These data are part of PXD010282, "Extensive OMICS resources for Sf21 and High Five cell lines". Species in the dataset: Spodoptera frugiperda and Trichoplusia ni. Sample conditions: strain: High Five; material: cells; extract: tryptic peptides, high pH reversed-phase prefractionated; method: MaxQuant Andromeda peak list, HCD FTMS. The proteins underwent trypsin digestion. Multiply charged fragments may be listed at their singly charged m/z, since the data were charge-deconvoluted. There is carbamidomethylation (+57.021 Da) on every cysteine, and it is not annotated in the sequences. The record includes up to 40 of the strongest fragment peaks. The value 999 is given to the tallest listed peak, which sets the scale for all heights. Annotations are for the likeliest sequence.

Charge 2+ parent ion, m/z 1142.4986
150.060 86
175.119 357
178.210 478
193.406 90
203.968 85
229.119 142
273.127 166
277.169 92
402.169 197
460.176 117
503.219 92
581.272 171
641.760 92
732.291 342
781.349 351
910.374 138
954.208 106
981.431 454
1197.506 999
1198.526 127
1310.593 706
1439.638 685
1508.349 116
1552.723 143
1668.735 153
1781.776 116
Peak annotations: 175.119 -> y1, 581.272 -> y4, 781.349 -> y6, 981.431 -> y8, 1197.506 -> y10, 1310.593 -> y11, 1439.638 -> y12, 1552.723 -> y13, 1781.776 -> y15, 273.127 -> b2, 402.169 -> b3, 503.219 -> b4, 732.291 -> b6, 229.119 -> internal VE
Rank 1: (ac)-MVETNDIELSEAEAEQYDR
P(correct): 0.99
Explained intensity: 75% | Backbone bonds with an ion: 11 of 18 | Species: Trichoplusia ni | Measured neutral mass: 2282.983 Da | Order not fixed by the main ion series: M1-V2, N5-D6, S10-E11, A12-E13, A14-E15, Q16-D18